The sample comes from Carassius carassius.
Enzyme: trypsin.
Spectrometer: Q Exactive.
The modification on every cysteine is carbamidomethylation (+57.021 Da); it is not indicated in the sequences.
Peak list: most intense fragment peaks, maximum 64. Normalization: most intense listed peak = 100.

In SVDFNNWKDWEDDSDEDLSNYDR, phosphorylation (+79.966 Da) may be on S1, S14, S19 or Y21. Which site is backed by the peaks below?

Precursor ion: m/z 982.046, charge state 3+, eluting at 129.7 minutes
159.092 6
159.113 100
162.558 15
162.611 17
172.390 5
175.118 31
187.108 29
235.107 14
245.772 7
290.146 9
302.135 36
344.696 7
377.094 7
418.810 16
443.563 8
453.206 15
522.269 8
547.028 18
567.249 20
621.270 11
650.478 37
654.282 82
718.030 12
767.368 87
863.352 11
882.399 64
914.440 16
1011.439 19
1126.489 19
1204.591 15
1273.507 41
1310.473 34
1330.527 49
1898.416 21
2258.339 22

The modified site is S14, giving SVDFNNWKDWEDDS(ph)DEDLSNYDR. S14 accounts for y5 at 654.282, y6 at 767.368 and y7 at 882.399, which S19 cannot do. Supporting ion data: y5 at 654.282, y6 at 767.368 and y7 at 882.399. Fit: S14, not Y21. The evidence from b2 at 187.108 and b3 at 302.135 fits S14 and not S1.

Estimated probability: 99%
Marked peaks: 175.118 y1 | 290.146 y2 | 453.206 y3 | 567.249 y4 | 654.282 y5 | 767.368 y6 | 882.399 y7 | 1011.439 y8 | 187.108 b2 | 302.135 b3 | 1330.527 y21-H3PO4^2 | 159.113 a2 | 159.092 W immonium